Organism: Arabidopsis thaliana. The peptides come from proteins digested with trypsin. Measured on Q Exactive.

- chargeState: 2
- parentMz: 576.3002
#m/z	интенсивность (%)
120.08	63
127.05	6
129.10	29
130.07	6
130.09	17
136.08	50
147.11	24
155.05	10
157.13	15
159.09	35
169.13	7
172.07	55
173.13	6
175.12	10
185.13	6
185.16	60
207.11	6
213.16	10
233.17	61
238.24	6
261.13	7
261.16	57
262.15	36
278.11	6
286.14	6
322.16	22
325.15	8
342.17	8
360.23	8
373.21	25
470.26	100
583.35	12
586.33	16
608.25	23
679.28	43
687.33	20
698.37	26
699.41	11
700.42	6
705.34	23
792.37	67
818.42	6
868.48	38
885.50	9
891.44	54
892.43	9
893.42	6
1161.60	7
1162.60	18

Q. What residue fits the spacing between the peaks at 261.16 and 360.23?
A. Taking the difference yields 99.07, in agreement with valine (V), residue mass 99.07.

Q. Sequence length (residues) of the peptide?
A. 10 residues in total.

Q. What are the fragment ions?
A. 120.08 [imm F], 175.12 [y1], 233.17 [a2], 261.16 [b2], 262.15 [y2], 360.23 [b3], 608.25 [y5], 679.28 [y6], 792.37 [y7], 891.44 [y8]

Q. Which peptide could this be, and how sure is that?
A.
1) FLVIAC(+57.02)ADSR	0.99

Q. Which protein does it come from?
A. Beta carbonic anhydrase 5, chloroplastic (BCA5, Q94CE3), residues 115 to 124 (not unique: other genes encoding it, 1).

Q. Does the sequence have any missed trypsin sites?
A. There are none.

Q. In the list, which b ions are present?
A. b2 and b3.